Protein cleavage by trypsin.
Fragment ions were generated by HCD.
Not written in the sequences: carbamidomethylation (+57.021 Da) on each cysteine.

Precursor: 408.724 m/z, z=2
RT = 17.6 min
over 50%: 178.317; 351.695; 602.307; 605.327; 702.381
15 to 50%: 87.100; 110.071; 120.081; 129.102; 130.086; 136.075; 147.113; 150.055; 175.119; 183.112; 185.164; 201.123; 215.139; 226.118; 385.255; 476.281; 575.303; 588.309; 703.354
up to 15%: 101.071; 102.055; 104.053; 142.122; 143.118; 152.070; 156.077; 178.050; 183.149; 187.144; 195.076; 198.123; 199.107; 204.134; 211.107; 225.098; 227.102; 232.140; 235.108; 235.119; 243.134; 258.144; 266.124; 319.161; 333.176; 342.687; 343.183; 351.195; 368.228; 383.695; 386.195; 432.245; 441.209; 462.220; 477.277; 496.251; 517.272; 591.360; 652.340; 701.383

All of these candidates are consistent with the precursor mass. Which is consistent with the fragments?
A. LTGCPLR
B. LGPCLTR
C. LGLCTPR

(A)

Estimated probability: 0.90
Fragment annotation: 175.119 y1, 187.144 a2, 215.139 b2, 368.228 y3-NH3, 385.255 y3, 602.307 y5, 703.354 y6